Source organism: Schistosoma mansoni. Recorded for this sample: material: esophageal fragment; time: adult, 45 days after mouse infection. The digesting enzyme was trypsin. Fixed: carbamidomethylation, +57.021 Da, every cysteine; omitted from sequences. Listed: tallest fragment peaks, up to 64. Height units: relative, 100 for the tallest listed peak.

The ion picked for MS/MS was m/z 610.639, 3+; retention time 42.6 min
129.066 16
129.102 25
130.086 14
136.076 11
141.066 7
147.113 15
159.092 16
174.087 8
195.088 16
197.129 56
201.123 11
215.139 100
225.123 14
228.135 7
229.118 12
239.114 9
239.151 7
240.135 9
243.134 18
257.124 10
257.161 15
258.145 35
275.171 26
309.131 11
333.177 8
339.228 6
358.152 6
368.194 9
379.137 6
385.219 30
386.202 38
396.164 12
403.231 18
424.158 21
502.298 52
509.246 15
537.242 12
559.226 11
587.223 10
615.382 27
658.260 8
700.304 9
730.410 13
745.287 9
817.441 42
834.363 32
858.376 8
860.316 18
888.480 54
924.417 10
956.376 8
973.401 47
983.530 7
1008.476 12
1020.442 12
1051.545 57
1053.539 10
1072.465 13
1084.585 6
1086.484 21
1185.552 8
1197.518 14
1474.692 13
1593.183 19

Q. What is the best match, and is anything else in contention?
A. ELLDNGHYASDIVQQK
Estimated probability: 0.99

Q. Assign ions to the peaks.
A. y1-H2O at 129.102; y1-NH3 at 130.086; immonium Y at 136.076; y1 at 147.113; int(GH) at 195.088; int(LD-CO) at 201.123; a2 at 215.139; b2-H2O at 225.123; int(VQ) at 228.135; int(LD) at 229.118; b2 at 243.134; int(QQ) at 257.124; y2-H2O at 257.161; y2-NH3 at 258.145; y2 at 275.171; int(NGH) at 309.131; int(GHY) at 358.152; y3-H2O at 385.219; y3-NH3 at 386.202; y3 at 403.231; int(DNGH) at 424.158; y4 at 502.298; y5 at 615.382; y6 at 730.410; y7 at 817.441; y8 at 888.480; b8-H2O at 924.417; y9 at 1051.545; b11-H2O at 1197.518; y13 at 1474.692

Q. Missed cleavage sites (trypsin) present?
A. The peptide contains none.

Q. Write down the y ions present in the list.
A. y1, y2, y3, y4, y5, y6, y7, y8, y9 and y13.

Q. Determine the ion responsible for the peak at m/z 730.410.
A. The peak at m/z 730.410 belongs to y6, i.e. the last 6 residues (DIVQQK), charge 1+.